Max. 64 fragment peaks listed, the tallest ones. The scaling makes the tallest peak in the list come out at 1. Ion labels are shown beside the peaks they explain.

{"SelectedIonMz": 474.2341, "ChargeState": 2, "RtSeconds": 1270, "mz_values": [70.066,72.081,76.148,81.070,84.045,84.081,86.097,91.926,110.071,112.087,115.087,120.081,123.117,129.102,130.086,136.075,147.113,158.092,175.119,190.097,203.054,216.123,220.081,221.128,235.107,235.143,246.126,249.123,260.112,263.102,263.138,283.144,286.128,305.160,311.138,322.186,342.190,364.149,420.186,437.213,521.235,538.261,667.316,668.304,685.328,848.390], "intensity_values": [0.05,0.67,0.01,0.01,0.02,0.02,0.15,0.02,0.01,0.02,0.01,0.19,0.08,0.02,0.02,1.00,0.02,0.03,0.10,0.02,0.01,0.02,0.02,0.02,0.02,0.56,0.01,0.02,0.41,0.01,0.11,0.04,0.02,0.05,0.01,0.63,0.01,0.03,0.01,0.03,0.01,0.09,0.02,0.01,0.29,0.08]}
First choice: unassigned

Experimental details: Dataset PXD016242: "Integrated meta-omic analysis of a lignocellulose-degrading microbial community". Sample details: organism: SEM1b microbial consortium (Ruminiclostridium thermocellum, Coprothermobacter proteolyticus, Methanothermobacter thermautotrophicus and others); material: cells from culture; medium: spruce cellulose medium; time: 18 h. The protein sample was treated with trypsin for digestion. Acquisition details: instrument Q Exactive, fragmentation HCD.